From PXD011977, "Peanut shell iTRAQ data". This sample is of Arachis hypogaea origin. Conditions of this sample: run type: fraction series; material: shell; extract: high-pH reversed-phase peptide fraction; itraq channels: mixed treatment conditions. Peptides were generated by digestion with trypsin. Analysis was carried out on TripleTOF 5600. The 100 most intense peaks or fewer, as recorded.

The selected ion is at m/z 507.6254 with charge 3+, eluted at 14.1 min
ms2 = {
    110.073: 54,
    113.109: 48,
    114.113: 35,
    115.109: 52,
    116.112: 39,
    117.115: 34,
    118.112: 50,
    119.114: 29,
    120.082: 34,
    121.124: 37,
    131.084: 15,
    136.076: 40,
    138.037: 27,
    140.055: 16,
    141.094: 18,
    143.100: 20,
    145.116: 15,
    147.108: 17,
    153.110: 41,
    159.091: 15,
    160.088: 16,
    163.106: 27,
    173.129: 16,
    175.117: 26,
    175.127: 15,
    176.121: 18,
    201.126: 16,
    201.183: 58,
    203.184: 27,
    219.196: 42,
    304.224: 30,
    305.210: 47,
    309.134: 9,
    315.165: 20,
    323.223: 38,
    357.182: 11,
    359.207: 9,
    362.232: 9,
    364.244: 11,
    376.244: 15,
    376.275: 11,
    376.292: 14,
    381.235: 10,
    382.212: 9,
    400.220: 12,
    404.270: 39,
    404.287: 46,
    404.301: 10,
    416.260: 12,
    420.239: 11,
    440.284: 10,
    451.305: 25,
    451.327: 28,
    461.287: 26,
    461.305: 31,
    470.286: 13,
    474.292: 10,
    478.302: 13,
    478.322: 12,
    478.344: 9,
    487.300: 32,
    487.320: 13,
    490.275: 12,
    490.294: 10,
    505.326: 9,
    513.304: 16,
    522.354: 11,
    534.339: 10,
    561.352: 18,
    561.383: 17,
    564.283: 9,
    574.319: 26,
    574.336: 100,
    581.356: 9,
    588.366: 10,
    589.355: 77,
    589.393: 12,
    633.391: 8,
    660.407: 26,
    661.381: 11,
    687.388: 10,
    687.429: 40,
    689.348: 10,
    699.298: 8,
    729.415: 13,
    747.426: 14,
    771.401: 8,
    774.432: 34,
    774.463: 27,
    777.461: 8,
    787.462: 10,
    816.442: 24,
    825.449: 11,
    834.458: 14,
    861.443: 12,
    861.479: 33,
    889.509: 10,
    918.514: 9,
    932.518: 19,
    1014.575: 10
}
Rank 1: [iTRAQ8plex]-VGQASSLSAQIR
Estimated confidence: almost certain
Modified residues: an iTRAQ 8-plex tag on the N-terminus
Molecular formula: C57[13C]7H113N20[15N]O21
Calculated monoisotopic mass: 1519.8625 Da
Precursor mass error: -5.3 ppm
Intensity explained: 39%
Measured neutral mass: 1519.854 Da
Order not shown by the fragments: Q10-I11
Assigned peaks: 113.109 tag reporter, 114.113 tag reporter, 115.109 tag reporter, 116.112 tag reporter, 117.115 tag reporter, 118.112 tag reporter, 119.114 tag reporter, 175.117 y1, 305.210 cleaved tag, 376.292 a1, 400.220 int LSAQ, 404.287 b1, 416.260 y3, 461.305 b2, 487.300 y4, 574.336 y5, 589.355 b3, 660.407 b4, 729.415 b5-H2O, 747.426 b5, 774.432 y7, 816.442 b6-H2O, 834.458 b6, 861.479 y8, 932.518 y9